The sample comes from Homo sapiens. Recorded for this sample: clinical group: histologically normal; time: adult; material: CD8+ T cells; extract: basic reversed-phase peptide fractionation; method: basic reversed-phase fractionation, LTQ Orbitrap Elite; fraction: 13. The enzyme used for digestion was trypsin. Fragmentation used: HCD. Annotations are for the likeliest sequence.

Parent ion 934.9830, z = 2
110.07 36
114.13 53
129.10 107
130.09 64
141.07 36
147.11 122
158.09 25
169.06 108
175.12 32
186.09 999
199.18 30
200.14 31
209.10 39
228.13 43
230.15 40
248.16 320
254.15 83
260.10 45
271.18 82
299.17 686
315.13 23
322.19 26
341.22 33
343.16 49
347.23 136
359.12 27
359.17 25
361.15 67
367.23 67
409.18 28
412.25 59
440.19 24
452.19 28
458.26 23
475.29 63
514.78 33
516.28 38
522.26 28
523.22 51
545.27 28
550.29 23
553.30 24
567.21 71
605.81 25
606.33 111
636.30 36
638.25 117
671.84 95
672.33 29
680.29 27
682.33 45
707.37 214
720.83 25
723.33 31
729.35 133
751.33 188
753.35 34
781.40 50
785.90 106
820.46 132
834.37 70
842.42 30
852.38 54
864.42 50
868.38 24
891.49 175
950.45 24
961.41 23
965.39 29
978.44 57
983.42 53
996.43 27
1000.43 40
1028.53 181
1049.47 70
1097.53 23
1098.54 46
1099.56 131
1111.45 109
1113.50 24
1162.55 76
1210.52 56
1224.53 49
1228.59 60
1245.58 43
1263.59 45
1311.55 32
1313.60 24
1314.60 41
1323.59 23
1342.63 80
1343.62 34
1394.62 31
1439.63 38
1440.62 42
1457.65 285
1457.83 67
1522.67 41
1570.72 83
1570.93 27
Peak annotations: 147.11 -> y1; 248.16 -> y2; 347.23 -> y3; 475.29 -> y4; 606.33 -> y5; 707.37 -> y6; 820.46 -> y7; 891.49 -> y8; 514.78 -> y9^2; 550.29 -> y10^2; 671.84 -> y12^2; 729.35 -> y13^2; 785.90 -> y14^2; 186.09 -> b2; 299.17 -> b3; 412.25 -> b4; 129.10 -> y1-H2O; 130.09 -> y1-NH3; 230.15 -> y2-H2O; 458.26 -> y4-NH3; 605.81 -> y11-H2O^2; 169.06 -> b2-NH3; 158.09 -> a2; 271.18 -> a3; 200.14 -> int NL-CO; 209.10 -> int AH; 228.13 -> int NL; 260.10 -> int MQ; 315.13 -> int NEA; 322.19 -> int HAI; 341.22 -> int NLL; 343.16 -> int LN[+0.9840]N; 359.12 -> int N[+0.9840]NE; 359.17 -> int MQV; 361.15 -> int TMQ; 409.18 -> int EAHA; 452.19 -> int NEAH; 110.07 -> imm H
Top hit: ANLLN[+0.9840]NEAHAITMQVTK
Match probability: 0.85
Next best: ANLLNN[+0.9840]EAHAITMQVTK (confidence 0.15)
Positional isomers that this scan does not fully resolve.
Mass error: +2.8 ppm | Matched intensity: 56% | Bond coverage: 14 of 16 | Source protein: ATP-dependent DNA helicase Q1 (RECQL, P46063) | Neutral mass: 1867.951 Da | Residues whose order the peaks leave open: A1-N2, N6-E7